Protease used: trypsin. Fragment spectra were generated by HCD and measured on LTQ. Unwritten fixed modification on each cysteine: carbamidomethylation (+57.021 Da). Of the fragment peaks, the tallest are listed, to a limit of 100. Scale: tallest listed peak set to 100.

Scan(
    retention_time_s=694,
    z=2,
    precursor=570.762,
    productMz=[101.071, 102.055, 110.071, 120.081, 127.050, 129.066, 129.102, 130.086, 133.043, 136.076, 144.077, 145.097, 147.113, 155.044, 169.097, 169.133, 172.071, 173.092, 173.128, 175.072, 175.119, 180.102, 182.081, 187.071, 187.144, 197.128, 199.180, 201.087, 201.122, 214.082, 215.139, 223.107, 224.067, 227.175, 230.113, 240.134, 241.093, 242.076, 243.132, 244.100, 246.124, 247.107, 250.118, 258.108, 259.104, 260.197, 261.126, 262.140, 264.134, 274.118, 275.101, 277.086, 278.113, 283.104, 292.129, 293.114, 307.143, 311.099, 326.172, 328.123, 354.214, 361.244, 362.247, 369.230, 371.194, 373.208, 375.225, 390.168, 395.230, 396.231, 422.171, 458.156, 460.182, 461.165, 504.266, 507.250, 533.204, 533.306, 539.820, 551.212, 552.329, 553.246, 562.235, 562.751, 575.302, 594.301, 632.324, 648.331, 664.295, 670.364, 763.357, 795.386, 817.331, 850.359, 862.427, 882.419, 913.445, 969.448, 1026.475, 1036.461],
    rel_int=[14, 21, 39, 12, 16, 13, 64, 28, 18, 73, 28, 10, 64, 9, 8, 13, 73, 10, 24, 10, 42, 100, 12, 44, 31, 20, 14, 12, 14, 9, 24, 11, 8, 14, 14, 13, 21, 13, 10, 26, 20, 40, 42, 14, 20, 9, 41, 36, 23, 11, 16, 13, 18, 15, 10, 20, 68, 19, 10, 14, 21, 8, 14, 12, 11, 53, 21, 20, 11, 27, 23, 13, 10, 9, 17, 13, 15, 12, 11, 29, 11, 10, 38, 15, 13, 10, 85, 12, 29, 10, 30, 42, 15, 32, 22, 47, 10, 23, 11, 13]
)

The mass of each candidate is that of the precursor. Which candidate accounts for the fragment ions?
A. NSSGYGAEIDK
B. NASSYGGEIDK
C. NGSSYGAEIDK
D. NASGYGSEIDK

Answer: C, NGSSYGAEIDK. b and y ions matched to peaks: 8 for A, 5 for B, 12 for C and 6 for D.

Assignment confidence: almost certain
Annotated peaks: 102.055: imm E; 129.102: y(1)-H2O; 130.086: y(1)-NH3; 136.076: imm Y; 144.077: a(2); 147.113: y(1); 155.044: b(2)-NH3; 172.071: b(2); 241.093: b(3)-H2O; 242.076: b(3)-NH3; 258.108: int GAE; 259.104: b(3); 262.140: y(2); 292.129: int YGA; 328.123: b(4)-H2O; 371.194: int GAEI; 375.225: y(3); 504.266: y(4); 575.302: y(5); 632.324: y(6); 795.386: y(7); 882.419: y(8); 969.448: y(9); 1026.475: y(10)